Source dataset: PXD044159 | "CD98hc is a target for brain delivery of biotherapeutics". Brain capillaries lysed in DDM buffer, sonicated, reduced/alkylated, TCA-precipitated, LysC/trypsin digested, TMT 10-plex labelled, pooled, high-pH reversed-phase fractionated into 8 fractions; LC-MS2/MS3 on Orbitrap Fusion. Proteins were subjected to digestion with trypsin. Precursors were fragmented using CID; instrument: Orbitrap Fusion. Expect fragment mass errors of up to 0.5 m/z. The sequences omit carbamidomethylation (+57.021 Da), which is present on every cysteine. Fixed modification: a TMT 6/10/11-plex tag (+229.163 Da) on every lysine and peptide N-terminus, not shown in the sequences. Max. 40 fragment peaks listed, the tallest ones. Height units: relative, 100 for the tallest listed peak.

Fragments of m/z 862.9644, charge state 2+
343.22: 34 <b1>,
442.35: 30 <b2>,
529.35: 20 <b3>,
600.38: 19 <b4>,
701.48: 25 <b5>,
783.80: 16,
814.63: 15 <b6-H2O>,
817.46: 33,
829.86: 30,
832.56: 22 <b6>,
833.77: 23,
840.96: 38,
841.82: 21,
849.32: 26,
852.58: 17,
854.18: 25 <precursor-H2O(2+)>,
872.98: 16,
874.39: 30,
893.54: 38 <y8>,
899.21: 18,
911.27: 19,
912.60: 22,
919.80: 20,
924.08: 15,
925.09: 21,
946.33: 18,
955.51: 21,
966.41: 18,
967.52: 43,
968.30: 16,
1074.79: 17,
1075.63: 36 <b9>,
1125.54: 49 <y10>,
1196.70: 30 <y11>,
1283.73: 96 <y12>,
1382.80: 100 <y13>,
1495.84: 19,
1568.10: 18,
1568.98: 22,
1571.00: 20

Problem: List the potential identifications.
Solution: LVSATMSGVTTCLR, secure, 99%